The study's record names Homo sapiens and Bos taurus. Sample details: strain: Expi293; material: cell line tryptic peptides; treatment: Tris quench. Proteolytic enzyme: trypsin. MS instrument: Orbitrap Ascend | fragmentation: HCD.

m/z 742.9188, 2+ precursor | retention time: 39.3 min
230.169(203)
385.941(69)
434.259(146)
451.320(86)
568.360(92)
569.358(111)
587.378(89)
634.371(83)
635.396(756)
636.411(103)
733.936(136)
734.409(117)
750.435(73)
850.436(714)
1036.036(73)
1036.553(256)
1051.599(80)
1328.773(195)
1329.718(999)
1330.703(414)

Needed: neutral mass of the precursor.
1483.823 Da. Working: subtract the proton mass 1.00728 from the m/z, then multiply by 2.

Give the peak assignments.
y1 +K(tmtpro): 451.320
y3 +PS: 635.396
y4 +D: 750.435
y7 +SLT: 1051.599
b1 +(tmtpro)-E: 434.259
b3 +SL: 634.371
b5 +TD: 850.436
precursor-NH3++: 734.409

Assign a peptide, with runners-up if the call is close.
(tmtpro)-ESLTDPSK(tmtpro)
Match probability: 0.99

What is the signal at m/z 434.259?
m/z: 434.259 | Ion: b1 | Description: the first residue (E), charge 1+

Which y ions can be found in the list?
y1, y3, y4 and y7.

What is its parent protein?
Heat shock protein HSP 90-alpha A2 (HSP90AA2P, Q14568, Homo sapiens), residues 62 to 69; number of other genes with the same peptide: 10.